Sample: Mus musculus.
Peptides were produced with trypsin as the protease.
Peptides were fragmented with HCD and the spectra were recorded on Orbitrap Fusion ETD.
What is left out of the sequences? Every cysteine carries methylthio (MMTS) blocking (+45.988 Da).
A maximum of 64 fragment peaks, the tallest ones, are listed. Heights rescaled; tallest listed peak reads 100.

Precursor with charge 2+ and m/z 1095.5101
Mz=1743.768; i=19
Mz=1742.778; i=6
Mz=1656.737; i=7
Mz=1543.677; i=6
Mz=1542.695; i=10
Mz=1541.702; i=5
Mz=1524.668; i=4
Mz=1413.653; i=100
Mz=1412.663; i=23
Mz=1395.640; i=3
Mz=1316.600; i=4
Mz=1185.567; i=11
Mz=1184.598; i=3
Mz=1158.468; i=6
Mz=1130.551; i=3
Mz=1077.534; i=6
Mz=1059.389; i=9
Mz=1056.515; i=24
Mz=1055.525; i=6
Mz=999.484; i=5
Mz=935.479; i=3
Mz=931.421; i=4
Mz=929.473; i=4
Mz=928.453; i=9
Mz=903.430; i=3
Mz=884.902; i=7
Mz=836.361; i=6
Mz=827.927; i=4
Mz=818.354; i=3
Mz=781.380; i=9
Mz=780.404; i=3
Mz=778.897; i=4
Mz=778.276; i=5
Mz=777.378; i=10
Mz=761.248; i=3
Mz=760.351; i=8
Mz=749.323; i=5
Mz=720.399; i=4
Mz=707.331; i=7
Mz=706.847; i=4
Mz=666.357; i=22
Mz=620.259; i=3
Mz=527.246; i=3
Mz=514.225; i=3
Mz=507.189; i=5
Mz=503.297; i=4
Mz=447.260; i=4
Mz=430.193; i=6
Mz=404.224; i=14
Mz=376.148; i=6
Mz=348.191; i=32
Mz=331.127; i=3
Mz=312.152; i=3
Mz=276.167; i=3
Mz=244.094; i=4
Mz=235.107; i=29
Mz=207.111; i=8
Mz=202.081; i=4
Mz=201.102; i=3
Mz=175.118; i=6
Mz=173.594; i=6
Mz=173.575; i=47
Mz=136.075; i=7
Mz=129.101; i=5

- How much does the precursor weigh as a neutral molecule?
  2189.006 Da, the result of (m/z minus 1.00728) times 2.

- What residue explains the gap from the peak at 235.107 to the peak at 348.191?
  Difference 113.084, in line with leucine or isoleucine (L/I) (residue mass 113.084).

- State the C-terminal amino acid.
  Arginine, symbol R.

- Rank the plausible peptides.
  AYLVSNEPMEGAFN[Deamidated]YVQTR
ID confidence: 99%
Close rivals: none found

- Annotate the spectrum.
  175.118 y1; 276.167 y2; 404.224 y3; 503.297 y4; 666.357 y5; 781.380 y6; 928.453 y7; 999.484 y8; 1056.515 y9; 1185.567 y10; 1316.600 y11; 1413.653 y12; 707.331 y12^2; 1542.695 y13; 1656.737 y14; 1743.768 y15; 235.107 b2; 348.191 b3; 447.260 b4; 777.378 b7; 1524.668 b14; 1395.640 y12-H2O; 760.351 b7-NH3; 207.111 a2; 202.081 internal-SN; 244.094 internal-NE; 331.127 internal-SNE; 430.193 internal-VSNE; 136.075 Imm-Y

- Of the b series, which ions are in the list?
  b2, b3, b4, b7 and b14.